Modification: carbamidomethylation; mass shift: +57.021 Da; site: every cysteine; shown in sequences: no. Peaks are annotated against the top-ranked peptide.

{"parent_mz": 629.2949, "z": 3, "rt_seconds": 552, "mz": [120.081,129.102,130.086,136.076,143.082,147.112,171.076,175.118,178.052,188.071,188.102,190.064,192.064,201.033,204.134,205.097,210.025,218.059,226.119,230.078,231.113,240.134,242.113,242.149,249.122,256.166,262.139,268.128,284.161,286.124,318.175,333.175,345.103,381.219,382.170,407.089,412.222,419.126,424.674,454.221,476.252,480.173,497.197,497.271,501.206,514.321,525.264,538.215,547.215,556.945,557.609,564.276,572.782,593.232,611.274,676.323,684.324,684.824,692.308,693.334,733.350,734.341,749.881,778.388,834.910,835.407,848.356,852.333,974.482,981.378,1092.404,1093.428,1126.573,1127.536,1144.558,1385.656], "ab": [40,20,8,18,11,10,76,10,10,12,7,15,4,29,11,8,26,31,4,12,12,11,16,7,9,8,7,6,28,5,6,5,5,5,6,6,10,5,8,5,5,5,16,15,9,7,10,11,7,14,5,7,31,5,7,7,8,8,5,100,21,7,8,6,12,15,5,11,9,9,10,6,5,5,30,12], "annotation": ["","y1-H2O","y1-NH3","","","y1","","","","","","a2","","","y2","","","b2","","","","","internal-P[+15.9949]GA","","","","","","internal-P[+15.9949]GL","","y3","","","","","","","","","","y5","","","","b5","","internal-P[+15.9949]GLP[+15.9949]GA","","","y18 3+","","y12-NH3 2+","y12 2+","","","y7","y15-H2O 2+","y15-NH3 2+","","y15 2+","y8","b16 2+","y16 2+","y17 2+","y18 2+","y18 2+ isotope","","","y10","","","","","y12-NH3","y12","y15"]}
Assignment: GCP[+15.9949]GLP[+15.9949]GAP[+15.9949]GP[+15.9949]KGEAGTNGK
Probability: 0.75
Also possible: other (0.25)
Neutral mass: 1884.863 Da

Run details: Material from Homo sapiens was analysed. Serum proteomes were profiled longitudinally in mother-infant dyads with HLA-conferred type 1 diabetes susceptibility, where infants were weaned to extensively hydrolyzed or regular infant formula. Maternal samples were taken in pregnancy, at delivery and postpartum, and infant samples from cord blood onward, to study feeding effects, dyad correlations and perinatal and age-related changes. Conditions of this sample: material: cord blood serum; clinical group: HLA-conferred type 1 diabetes risk; time: birth. The digesting enzyme was trypsin. Instrument = Q Exactive HF; fragmentation = HCD.